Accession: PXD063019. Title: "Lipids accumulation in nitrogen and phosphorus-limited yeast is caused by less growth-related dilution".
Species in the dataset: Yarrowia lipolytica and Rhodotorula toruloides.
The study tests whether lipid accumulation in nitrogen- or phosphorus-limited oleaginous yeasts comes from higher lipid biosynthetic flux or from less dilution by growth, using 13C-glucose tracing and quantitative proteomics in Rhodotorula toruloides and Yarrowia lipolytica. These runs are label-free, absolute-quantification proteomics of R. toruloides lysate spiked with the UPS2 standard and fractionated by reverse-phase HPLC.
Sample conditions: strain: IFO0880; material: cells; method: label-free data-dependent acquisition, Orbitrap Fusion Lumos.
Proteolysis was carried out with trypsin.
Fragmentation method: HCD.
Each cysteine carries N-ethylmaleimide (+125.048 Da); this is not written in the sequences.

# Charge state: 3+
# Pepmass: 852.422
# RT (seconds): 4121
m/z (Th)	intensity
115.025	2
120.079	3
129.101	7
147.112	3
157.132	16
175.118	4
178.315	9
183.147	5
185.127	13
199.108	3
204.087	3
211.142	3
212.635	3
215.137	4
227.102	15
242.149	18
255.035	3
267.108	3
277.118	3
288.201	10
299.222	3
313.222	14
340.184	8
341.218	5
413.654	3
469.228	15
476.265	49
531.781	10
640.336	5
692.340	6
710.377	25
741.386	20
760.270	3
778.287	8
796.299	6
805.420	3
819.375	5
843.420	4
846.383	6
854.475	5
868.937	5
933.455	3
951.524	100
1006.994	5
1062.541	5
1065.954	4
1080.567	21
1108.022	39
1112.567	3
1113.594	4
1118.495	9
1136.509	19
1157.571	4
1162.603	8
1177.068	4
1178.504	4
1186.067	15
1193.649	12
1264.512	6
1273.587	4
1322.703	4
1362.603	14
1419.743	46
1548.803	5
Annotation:
120.079  F immonium
129.101  y1-H2O
147.112  y1
157.132  a2
183.147  int PI-CO
185.127  b2
199.108  int EP-CO
211.142  int PI
215.137  int IT
227.102  int EP
242.149  b3
267.108  int EH
277.118  int FE
313.222  a4
340.184  int PEL
341.218  b4
469.228  int EPEL
476.265  y8 2+
531.781  y9-H2O 2+
640.336  y5
710.377  y12 2+
741.386  y6
854.475  y7
868.937  y15 2+
933.455  y16 2+
951.524  y8
1006.994  y17 2+
1080.567  y9
1108.022  y19 2+
1118.495  b11-H2O
1136.509  b11
1177.068  y21-H2O 2+
1186.067  y21 2+
1193.649  y10
1322.703  y11
1362.603  b13
1419.743  y12
Proposed sequence: ALGVDSFESTEPELEPITNEHIK [99%]
Share of listed intensity explained: 81%
Cleavages seen: 15 of 22
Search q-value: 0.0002
Neutral mass: 2554.244 Da